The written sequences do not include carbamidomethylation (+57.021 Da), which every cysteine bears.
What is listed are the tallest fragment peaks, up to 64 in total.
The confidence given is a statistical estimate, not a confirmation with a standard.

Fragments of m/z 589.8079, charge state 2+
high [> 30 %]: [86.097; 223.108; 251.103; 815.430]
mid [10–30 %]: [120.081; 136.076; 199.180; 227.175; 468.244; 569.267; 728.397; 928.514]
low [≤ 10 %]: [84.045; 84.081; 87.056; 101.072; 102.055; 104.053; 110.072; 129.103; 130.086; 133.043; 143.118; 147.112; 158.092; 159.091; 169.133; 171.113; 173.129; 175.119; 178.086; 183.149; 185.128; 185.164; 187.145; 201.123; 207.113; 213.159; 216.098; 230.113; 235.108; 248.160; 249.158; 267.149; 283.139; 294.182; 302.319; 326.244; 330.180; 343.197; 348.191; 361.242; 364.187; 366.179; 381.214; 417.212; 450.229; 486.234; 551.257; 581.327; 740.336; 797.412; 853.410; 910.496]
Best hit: SYLSFLSSFK (prob. 99%)
Mods: none
Chemical formula: C57H83N11O16
Calculated mass: 1177.6019 Da
Share of listed intensity explained: 68%
Backbone bonds with an ion: 8 of 9
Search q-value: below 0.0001
From protein: Dynein heavy chain/ gamma chain/ flagellar outer arm (QR46_1242, A0A132NXF1)
Location: 1153-1162
Measured neutral mass: 1177.601 Da
Fragment ions:
* 223.108 = a2
* 86.097 = L/I immonium
* 251.103 = b2
* 815.430 = y7
* 928.514 = y8
* 136.076 = Y immonium
* 120.081 = F immonium
* 468.244 = y4
* 728.397 = y6
* 129.103 = y1-H2O
* 381.214 = y3
* 581.327 = y5
* 147.112 = y1
* 201.123 = int LS
* 294.182 = y2
* 173.129 = int LS-CO
* 235.108 = int SF
* 348.191 = int LSF
* 84.081 = K-NH3 immonium
* 330.180 = int LSF-H2O
* 130.086 = y1-NH3
* 910.496 = y8-H2O
* 207.113 = int SF-CO
* 364.187 = b3
* 450.229 = y4-H2O
* 797.412 = y7-H2O

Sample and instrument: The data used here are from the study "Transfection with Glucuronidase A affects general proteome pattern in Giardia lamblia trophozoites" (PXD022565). The biological material was derived from Giardia duodenalis assemblage B. Experimental condition: strain: WBC6; material: trophozoites; genotype: wild type (untransfected); medium: modified TYI-S-33. The sample was digested using trypsin. MS/MS on Q Exactive HF, fragmentation by HCD.